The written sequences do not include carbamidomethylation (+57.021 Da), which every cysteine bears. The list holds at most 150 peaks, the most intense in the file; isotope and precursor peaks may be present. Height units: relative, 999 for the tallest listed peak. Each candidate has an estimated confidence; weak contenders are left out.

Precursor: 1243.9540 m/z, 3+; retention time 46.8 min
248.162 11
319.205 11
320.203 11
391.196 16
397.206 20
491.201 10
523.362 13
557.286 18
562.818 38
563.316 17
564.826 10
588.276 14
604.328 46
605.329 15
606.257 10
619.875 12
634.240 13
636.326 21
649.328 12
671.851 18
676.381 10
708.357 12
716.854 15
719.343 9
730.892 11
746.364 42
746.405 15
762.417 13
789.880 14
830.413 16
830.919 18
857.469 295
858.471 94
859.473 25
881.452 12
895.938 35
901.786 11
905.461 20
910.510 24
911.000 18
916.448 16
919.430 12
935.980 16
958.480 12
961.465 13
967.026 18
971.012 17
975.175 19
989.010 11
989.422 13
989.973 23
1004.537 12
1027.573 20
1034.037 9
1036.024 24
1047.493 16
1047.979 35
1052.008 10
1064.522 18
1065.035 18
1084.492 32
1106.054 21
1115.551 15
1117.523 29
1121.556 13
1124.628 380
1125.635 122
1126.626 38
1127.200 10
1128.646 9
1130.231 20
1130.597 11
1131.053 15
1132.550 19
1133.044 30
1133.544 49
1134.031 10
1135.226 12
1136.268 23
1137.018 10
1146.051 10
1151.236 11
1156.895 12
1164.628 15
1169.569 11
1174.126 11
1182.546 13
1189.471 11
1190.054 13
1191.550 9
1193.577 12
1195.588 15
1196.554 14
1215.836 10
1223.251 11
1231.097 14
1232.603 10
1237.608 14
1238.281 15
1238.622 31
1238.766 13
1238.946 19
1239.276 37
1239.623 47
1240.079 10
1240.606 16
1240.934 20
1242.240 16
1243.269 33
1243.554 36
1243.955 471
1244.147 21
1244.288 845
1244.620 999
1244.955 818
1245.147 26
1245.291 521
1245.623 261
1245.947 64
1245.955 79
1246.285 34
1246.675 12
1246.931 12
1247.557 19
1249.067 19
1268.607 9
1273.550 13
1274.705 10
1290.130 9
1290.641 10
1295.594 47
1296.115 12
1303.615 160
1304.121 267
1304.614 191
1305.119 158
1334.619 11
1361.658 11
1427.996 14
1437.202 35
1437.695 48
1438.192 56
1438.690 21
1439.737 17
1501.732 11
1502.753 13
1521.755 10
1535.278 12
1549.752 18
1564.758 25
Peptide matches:
#1 FEVERPEQVIDFLGMMGDAVDNIPGLPGVGEVTAK (confidence 0.90)
Modifications: none; Intensity explained: 67%; Bond coverage: 13 of 34; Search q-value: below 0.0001; Protein match: DNA polymerase I (polA, A0AAC9CZX7); Residues whose order the peaks leave open: F1-R5, P6-L13, A19-V20, N22-I23, G25-L26, P27-V29, G30-K35
Explained peaks: 562.82 -> y12++, 563.32 -> y12++ 13C, 604.33 -> y6, 605.33 -> y6 13C, 676.38 -> y14++, 830.41 -> b14++, 830.92 -> b14++ 13C, 857.47 -> y9, 858.47 -> y9 13C, 859.47 -> y9 13C2, 895.94 -> b15++, 961.47 -> b16++, 989.97 -> b17++, 1027.57 -> y11, 1036.02 -> y21++, 1047.49 -> b18++, 1064.52 -> y22++, 1124.63 -> y12, 1125.64 -> y12 13C, 1132.55 -> b20++, 1133.04 -> b20++ 13C, 1133.54 -> b20++ 13C2, 1190.05 -> b21++, 1243.96 -> parent+++, 1244.29 -> parent+++ 13C, 1244.62 -> parent+++ 13C2, 1244.96 -> parent+++ 13C3, 1303.62 -> b23++, 1304.12 -> b23++ 13C, 1304.61 -> b23++ 13C2, 1305.12 -> b23++ 13C3, 1437.20 -> b26++, 1437.70 -> b26++ 13C, 1438.19 -> b26++ 13C2, 1438.69 -> b26++ 13C3, 1535.28 -> y30++

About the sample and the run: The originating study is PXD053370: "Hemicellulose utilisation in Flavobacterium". The sample is from Flavobacterium sp. F52. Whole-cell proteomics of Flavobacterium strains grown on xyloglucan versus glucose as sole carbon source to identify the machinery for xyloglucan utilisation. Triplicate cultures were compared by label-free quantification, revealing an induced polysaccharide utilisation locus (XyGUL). Sample conditions: strain: DSM2064 (UW101); material: whole cells; medium: minimal A medium with xyloglucan. The protease used was trypsin. Spectra from Orbitrap Fusion.